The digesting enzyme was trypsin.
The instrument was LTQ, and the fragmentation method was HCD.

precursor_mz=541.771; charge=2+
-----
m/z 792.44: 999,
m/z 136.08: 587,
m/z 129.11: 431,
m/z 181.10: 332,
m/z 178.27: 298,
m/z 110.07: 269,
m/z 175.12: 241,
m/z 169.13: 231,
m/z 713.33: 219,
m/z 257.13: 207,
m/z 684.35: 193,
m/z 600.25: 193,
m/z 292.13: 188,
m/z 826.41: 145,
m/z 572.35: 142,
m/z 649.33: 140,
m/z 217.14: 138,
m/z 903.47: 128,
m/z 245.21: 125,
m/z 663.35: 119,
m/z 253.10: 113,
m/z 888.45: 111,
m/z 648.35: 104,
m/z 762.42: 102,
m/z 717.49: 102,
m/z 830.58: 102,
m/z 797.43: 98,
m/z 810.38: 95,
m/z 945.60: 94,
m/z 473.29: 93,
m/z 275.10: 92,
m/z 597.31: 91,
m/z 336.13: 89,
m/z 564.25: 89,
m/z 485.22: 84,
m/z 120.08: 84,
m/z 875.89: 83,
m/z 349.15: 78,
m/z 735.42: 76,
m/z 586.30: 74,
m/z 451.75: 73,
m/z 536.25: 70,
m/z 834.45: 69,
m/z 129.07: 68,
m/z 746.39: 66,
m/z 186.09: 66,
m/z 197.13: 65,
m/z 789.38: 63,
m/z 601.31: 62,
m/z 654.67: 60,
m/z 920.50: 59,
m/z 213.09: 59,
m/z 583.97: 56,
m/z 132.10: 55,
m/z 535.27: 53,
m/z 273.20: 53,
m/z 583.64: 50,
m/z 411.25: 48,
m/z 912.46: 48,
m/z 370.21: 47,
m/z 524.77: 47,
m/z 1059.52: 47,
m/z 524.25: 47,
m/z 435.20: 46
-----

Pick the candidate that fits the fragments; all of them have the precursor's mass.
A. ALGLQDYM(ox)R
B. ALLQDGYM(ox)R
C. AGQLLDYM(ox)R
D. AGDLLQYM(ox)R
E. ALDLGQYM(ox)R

It's C: AGQLLDYM(ox)R.

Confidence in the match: near certain
Labelled peaks: 136.08: Y immonium; 175.12: y1; 713.33: y5; 257.13: b3; 600.25: y4; 826.41: y6; 649.33: y5-CH4SO; 762.42: y6-CH4SO; 485.22: y3; 536.25: y4-CH4SO; 129.07: b2; 370.21: b4